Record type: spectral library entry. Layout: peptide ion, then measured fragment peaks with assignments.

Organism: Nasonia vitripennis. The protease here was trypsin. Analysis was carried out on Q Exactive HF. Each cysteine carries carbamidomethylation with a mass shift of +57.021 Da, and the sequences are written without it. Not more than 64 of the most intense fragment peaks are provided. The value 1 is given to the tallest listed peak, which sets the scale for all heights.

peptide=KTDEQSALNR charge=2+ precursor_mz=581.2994
(84.081,0.553) = Imm-K-17;(86.097,0.072) = Imm-L/I;(86.240,0.040);(101.107,0.070) = a1;
(110.071,0.147);(112.087,0.058) = Imm-R-17;(121.608,0.041);(129.102,1.000);
(130.086,0.044);(134.577,0.041);(147.112,0.135);(175.118,0.250) = y1;
(214.788,0.045);(214.808,0.080);(240.131,0.059);(243.108,0.055);
(244.165,0.075);(473.278,0.045) = y4;(560.313,0.076) = y5;(564.267,0.050);
(572.275,0.209);(688.367,0.061) = y6;(771.364,0.049);(789.403,0.153);
(817.404,0.156) = y7;(932.442,0.241) = y8;(1033.486,0.353) = y9
Reliability: confident

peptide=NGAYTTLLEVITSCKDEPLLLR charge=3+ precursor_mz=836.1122
(172.071,0.567) = b2;(175.118,0.184) = y1;(183.148,0.101);(184.071,0.114);
(185.127,0.319);(197.128,0.095);(201.122,0.080) = int EV-28;(207.112,0.195) = int AY-28;
(215.113,0.136) = a3;(225.097,0.073) = b3-18;(226.081,0.256) = b3-17;(229.117,0.085) = int EV;
(235.106,0.136) = int AY;(243.108,1.000) = b3;(243.133,0.100) = int LE;(249.158,0.082);
(265.117,0.071) = int YT;(298.173,0.075);(300.154,0.077);(342.200,0.077) = int LEV;
(348.152,0.068);(406.170,0.085) = b4;(413.240,0.151);(425.237,0.067);
(445.276,0.074);(556.321,0.082);(558.309,0.067);(574.320,0.087);
(611.422,0.259) = y5;(630.843,0.207);(666.351,0.118) = y11^2;(722.891,0.102) = y12^2;
(723.393,0.115) = y12^2 iso1;(740.465,0.222) = y6;(772.431,0.159) = y13^2;(773.418,0.073);
(776.906,0.078);(855.495,0.156) = y7;(884.478,0.076) = y15-18^2;(893.487,0.395) = y15^2;
(950.031,0.285) = y16^2;(951.479,0.254);(983.574,0.082);(1000.556,0.422) = y17^2;
(1051.077,0.497) = y18^2;(1064.558,0.274);(1124.107,0.086) = y19-17^2;(1132.617,0.528) = y19^2;
(1134.572,0.077);(1143.623,0.167) = y9;(1163.613,0.081);(1168.122,0.085) = y20^2;
(1202.126,0.105);(1230.646,0.295) = y10;(1260.679,0.640);(1331.694,0.476) = y11;
(1375.716,0.154);(1376.700,0.084);(1444.776,0.388) = y12;(1543.846,0.154) = y13;
(1552.812,0.077);(1553.811,0.086);(1672.882,0.144) = y14;(1785.952,0.071)
Reliability: confident

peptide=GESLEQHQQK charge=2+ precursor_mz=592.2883
(84.081,0.275) = Imm-K-17;(86.097,0.140) = Imm-L/I;(91.058,0.061);(110.071,0.152) = Imm-H;
(129.102,0.692) = y1-18;(129.112,0.050);(130.086,0.161) = y1-17;(141.066,0.262);
(147.113,0.388) = y1;(159.077,0.481) = a2;(173.128,0.295) = int SL-28;(175.119,0.146);
(186.124,0.293);(187.071,0.642) = b2;(201.123,0.129) = int SL;(221.084,0.053);
(225.097,0.064);(233.164,0.051);(235.118,0.113);(239.094,0.194);
(256.092,0.233) = b3-18;(258.144,0.120) = y2-17;(266.124,0.050) = int QH;(271.151,0.050);
(274.103,0.506) = b3;(275.172,0.120) = y2;(285.009,0.294);(299.062,0.162);
(332.231,0.130);(341.181,0.116);(355.070,1.000);(369.177,0.139) = b4-18;
(383.203,0.064);(385.217,0.139) = y3-18;(386.205,0.149) = y3-17;(400.230,0.503);
(403.230,0.153) = y3;(455.739,0.168) = y7^2;(490.249,0.120) = y8-18^2;(499.258,0.554) = y8^2;
(527.255,0.151);(529.269,0.330);(540.291,0.254) = y4;(574.268,0.127);
(574.772,0.194);(575.364,0.436);(582.768,0.053);(583.277,0.346) = precursor-18^2;
(650.335,0.050);(651.327,0.198) = y5-17;(654.294,0.383);(658.325,0.054);
(668.346,0.259) = y5;(779.381,0.070) = y6-18;(781.364,0.118);(783.337,0.232);
(797.389,0.548) = y6;(910.450,0.152);(911.471,0.051);(912.419,0.178);
(961.498,0.111);(980.475,0.115) = y8-17;(997.510,0.366) = y8;(998.498,0.127)
Reliability: confident

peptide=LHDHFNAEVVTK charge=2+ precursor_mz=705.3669
(102.055,0.116) = Imm-E;(110.071,0.244) = Imm-H;(129.102,1.000) = y1-18;(130.086,0.170) = y1-17;
(136.076,0.086);(141.066,0.091);(147.113,0.393) = y1;(159.077,0.213);
(166.061,0.117);(175.119,0.253);(187.071,0.167);(216.097,0.070);
(217.081,0.093);(217.137,0.102);(223.156,0.123) = a2;(230.149,0.088) = y2-18;
(234.123,0.120);(240.134,0.049);(248.160,0.431) = y2;(251.149,0.416) = b2;
(253.092,0.092);(292.165,0.100);(329.190,0.190);(347.228,0.118) = y3;
(366.177,0.167) = b3;(377.201,0.083);(421.208,0.093);(482.716,0.207) = b8^2;
(503.293,0.098);(532.250,0.209) = b9^2;(546.776,0.129);(614.394,0.100);
(624.847,0.103);(630.320,0.102);(633.341,0.081);(633.849,0.108);
(648.821,0.198) = y11^2;(688.341,0.122);(695.881,0.102);(696.381,0.175);
(696.858,0.097);(697.359,0.129);(729.419,0.180);(742.370,0.175);
(760.413,0.106) = y7;(774.395,0.186);(799.412,0.088);(823.394,0.080);
(828.491,0.131);(855.934,0.096);(866.445,0.096);(888.440,0.103);
(907.487,0.119) = y8;(912.424,0.087);(963.976,0.077);(964.442,0.240);
(991.559,0.212);(1016.540,0.092);(1039.480,0.112);(1044.546,0.164) = y9;
(1063.496,0.205) = b9;(1120.596,0.300);(1159.575,0.254) = y10;(1162.572,0.131) = b10
Reliability: fairly confident

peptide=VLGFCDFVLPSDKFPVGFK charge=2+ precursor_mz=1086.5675
(185.165,0.076) = a2;(213.159,0.082) = b2;(270.181,0.124) = b3;(276.065,0.059) = int CD;
(294.182,0.031) = y2;(351.202,0.125) = y3;(362.170,0.037) = int DFV;(365.127,0.036) = int GFC;
(389.254,0.085) = a4;(417.251,0.040) = b4;(423.132,0.097) = int FCD;(428.212,0.054) = int PSDK;
(475.254,0.029) = int DFVL;(478.212,0.027) = int LGFC;(480.154,0.064) = int GFCD;(522.200,0.058) = int CDFV;
(547.323,0.474) = y5;(557.272,0.032);(575.287,0.060);(583.287,0.031);
(593.236,0.060);(599.226,0.028);(624.247,0.027);(627.222,0.054);
(635.283,0.030);(674.292,0.026) = b6-18;(688.367,0.036);(692.305,0.077) = b6;
(694.398,0.121) = y6;(726.290,0.097);(740.301,0.042);(771.401,0.060);
(791.382,0.038);(793.389,0.029);(794.357,0.043);(811.379,0.079) = a7;
(821.363,0.049) = b7-18;(822.493,0.119) = y7;(825.360,0.041);(828.420,0.037);
(839.374,0.172) = b7;(878.442,0.034) = y15^2;(884.492,0.029);(910.447,0.038) = a8;
(937.509,0.028) = y8;(938.441,0.113) = b8;(952.464,0.067);(975.493,0.084);
(980.487,0.063) = y17^2;(1024.542,0.046) = y9;(1037.526,0.026);(1051.528,0.060) = b9;
(1088.591,0.052);(1103.589,0.043) = y10-18;(1121.597,1.000) = y10;(1150.622,0.036);
(1234.682,0.443) = y11;(1333.750,0.167) = y12;(1480.817,0.097) = y13;(1490.773,0.030);
(1595.841,0.075) = y14;(1596.845,0.081) = y14 iso1;(1625.805,0.044) = b14;(1755.879,0.073) = y15
Reliability: confident